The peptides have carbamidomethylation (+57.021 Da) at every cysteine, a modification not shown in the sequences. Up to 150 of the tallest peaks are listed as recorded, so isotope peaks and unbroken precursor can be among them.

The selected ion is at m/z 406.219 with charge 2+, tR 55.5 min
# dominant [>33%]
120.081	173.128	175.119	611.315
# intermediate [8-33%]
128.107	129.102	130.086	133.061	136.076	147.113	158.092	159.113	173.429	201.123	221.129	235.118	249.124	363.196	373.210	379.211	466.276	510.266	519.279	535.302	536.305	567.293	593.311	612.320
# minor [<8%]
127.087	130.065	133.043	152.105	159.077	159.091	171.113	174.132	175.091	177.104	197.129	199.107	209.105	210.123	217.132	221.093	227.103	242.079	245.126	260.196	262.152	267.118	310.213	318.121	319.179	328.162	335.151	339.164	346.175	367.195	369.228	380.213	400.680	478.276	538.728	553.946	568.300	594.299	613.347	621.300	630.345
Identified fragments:
175.119 → y1
262.152 → y2
363.196 → y3
510.266 → y4
611.315 → y5
201.123 → b2
158.092 → y1-NH3
245.126 → y2-NH3
346.175 → y3-NH3
593.311 → y5-H2O
173.128 → a2
221.129 → TF-CO internal
249.124 → TF internal
120.081 → immonium F
174.132 → a2 M+1
612.320 → y5 M+1
Top candidate: SITFTSR, highly likely, 90%
Molecular formula: C35H58N10O12; Theoretical neutral mass: 810.4236 Da; Cleavages seen: 5 of 6; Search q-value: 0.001; Precursor neutral mass: 810.423 Da

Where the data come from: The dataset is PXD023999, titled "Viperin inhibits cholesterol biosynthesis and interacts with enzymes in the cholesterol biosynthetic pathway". Origin (species): Homo sapiens. Recorded for this sample: strain: HEK293T; material: cells; genotype: 3x-FLAG empty vector; treatment: anti-FLAG pull-down; extract: anti-FLAG immunoprecipitation. enzyme=trypsin. Tandem mass spectra were obtained on Orbitrap Fusion by means of HCD fragmentation.